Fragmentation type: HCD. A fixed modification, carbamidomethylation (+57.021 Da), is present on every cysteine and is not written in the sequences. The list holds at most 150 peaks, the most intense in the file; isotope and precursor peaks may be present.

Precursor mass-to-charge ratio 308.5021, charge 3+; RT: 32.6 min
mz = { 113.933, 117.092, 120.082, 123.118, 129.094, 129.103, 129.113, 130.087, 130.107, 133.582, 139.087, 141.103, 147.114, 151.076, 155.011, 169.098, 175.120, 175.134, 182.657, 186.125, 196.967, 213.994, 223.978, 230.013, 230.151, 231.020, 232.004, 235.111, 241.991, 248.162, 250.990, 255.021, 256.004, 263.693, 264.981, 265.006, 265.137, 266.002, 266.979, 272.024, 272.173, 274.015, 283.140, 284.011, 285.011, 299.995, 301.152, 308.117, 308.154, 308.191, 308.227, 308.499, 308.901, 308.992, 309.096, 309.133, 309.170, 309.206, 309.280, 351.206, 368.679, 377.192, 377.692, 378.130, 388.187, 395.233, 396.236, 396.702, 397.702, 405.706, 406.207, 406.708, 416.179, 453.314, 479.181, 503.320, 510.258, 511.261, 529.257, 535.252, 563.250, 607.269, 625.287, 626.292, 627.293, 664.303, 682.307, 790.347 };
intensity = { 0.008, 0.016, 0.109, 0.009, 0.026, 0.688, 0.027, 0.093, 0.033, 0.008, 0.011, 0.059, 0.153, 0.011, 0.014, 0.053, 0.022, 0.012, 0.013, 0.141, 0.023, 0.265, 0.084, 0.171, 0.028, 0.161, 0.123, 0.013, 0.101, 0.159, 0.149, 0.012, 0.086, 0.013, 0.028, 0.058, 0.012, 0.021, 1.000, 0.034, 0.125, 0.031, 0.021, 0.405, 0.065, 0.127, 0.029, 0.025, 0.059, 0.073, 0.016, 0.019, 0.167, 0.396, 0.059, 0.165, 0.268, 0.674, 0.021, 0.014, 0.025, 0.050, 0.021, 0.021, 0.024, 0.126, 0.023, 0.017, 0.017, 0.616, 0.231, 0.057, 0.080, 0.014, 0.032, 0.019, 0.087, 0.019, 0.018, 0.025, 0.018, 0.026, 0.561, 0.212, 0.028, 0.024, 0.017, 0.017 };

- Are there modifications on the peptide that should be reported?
  Nope.

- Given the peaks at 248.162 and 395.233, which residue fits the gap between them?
  A gap of 147.071 fits phenylalanine (F), residue mass 147.068.

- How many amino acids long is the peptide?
  Residue count: 8.

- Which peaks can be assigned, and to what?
  120.08 (imm F), 129.10 (y1-H2O), 130.09 (y1-NH3), 130.11 (y1-H2O+i), 141.10 (b3-H2O(2+)), 147.11 (y1), 230.15 (y2-H2O), 248.16 (y2), 265.14 (b5(2+)), 301.15 (GKD internal), 308.50 (precursor(3+)), 368.68 (y6-NH3(2+)), 377.19 (y6(2+)), 377.69 (y6(2+)+i), 378.13 (DDF internal), 395.23 (y3), 396.24 (y3+i), 396.70 (y7-H2O(2+)), 405.71 (y7(2+)), 406.21 (y7(2+)+i), 406.71 (y7(2+)+2i), 416.18 (GKDD internal), 479.18 (DDFT internal), 510.26 (y4), 511.26 (y4+i), 607.27 (y5-H2O), 625.29 (y5), 626.29 (y5+i), 627.29 (y5+2i)

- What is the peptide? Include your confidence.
  LGKDDFTK (confident, 99%)

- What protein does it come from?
  Dihydropyrimidinase (DPYS, Q14117), residues 337 to 344.

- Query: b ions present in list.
  b5.

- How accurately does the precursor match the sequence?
  Calc. m/z 308.4993, error +9.2 ppm.

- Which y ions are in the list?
  y1, y2, y3, y4, y5, y6 and y7.